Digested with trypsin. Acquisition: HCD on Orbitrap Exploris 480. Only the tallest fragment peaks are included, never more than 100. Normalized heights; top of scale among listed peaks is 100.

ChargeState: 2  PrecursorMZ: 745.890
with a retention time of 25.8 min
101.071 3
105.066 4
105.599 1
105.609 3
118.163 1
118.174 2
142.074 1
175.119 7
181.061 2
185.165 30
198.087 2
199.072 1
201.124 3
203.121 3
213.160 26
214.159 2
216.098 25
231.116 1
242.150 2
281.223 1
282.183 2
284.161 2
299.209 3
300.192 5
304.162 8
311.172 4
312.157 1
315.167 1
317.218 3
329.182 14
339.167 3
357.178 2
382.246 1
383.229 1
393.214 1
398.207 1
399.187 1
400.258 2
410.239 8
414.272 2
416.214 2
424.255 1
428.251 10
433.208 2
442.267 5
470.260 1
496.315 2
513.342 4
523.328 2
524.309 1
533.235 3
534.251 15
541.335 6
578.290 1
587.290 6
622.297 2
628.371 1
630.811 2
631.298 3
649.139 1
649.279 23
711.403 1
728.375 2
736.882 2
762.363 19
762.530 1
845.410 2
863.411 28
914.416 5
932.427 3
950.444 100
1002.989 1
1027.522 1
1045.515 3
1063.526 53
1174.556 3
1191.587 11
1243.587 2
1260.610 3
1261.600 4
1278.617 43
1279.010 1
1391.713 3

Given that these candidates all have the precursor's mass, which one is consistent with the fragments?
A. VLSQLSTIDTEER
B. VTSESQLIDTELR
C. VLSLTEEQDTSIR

Select A (VLSQLSTIDTEER).

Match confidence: 99%
Fragment matches: 175.119 is y1; 304.162 is y2; 433.208 is y3; 534.251 is y4; 649.279 is y5; 762.363 is y6; 863.411 is y7; 950.444 is y8; 1063.526 is y9; 1191.587 is y10; 1278.617 is y11; 1391.713 is y12; 213.160 is b2; 300.192 is b3; 428.251 is b4; 541.335 is b5; 628.371 is b6; 932.427 is y8-18; 1045.515 is y9-18; 1174.556 is y10-17; 587.290 is y10-18(2+); 1260.610 is y11-18; 1261.600 is y11-17; 630.811 is y11-18(2+); 631.298 is y11-17(2+); 282.183 is b3-18; 410.239 is b4-18; 523.328 is b5-18; 524.309 is b5-17; 711.403 is b7-18; 185.165 is a2; 400.258 is a4; 513.342 is a5; 736.882 is precursor-18(2+); 198.087 is int(SQ-18); 201.124 is int(LS); 216.098 is int(SQ); 242.150 is int(QL); 311.172 is int(LSQ-18); 329.182 is int(LSQ); 416.214 is int(SQLS); 442.267 is int(LSQL); 101.071 is immonium Q